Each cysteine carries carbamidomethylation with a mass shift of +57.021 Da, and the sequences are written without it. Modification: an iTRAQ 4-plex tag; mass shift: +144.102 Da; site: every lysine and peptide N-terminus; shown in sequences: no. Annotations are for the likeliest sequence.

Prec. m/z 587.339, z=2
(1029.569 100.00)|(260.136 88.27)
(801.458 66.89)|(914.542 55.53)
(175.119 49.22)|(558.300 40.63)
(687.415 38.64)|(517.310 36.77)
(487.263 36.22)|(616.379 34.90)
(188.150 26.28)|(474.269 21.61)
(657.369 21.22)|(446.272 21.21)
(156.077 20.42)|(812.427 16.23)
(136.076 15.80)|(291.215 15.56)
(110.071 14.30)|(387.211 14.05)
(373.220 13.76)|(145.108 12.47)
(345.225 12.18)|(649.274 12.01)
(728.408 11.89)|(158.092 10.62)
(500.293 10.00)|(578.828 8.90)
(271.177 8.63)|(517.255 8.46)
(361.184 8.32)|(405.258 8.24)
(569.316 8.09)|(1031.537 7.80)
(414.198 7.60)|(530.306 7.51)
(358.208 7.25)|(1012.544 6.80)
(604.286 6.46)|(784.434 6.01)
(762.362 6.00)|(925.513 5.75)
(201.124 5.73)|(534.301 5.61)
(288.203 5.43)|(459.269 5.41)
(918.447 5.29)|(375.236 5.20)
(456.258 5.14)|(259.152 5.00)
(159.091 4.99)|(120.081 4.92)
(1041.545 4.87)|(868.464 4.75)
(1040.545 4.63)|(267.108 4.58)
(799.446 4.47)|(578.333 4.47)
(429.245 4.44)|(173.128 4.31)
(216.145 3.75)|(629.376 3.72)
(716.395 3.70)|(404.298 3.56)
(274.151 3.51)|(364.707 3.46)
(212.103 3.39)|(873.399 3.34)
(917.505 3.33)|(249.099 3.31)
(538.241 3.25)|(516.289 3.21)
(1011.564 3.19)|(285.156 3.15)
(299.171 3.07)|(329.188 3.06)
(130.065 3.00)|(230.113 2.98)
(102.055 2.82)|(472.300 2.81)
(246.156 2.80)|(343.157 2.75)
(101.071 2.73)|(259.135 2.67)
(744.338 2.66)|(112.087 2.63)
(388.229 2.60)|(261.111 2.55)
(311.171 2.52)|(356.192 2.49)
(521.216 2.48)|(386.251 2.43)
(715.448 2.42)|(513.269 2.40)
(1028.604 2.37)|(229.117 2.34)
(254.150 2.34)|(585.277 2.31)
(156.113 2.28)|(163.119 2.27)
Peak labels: y1 (175.119), y2 (288.203), y3 (375.236), y4 (446.272), y5 (517.310), y6 (616.379), y7 (687.415), y8 (801.458), y9 (914.542), b1 (260.136), b2 (373.220), b3 (487.263), b4 (558.300), b5 (657.369), b6 (728.408), b7 (799.446), y1-NH3 (158.092), y2-NH3 (271.177), y3-NH3 (358.208), y4-NH3 (429.245), y8-NH3 (784.434), b8-H2O (868.464), a2 (345.225), a3 (459.269), a4 (530.306), a5 (629.376), p-H2O^2 (578.333), p-NH3^2 (578.828), internal SL-CO (173.128), internal SL (201.124), internal AAS-H2O (212.103), internal AAS (230.113), internal NAV (285.156), internal INA (299.171), internal NAVA (356.192), immonium R-NH3 (112.087), cleaved tag (145.108)
Interpretation: DINAVAASLR
Confidence: 99%
PTMs: only the fixed ones
Formula: C47[13C]3H88N15[15N]O16
Calculated monoisotopic mass: 1172.6635 Da
Intensity explained: 58%
Cleavages seen: 9 of 9
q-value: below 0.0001
Protein match: eIF5-mimic protein 2 (Bzw1, Q9CQC6)
Species: Mus musculus
Stretches of unproven order: none

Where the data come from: The sample was taken from Mus musculus. The sample: material: sperm; itraq mix: Cmtm4 knockout and wild type. Proteolysis was carried out with trypsin. Acquired on Q Exactive.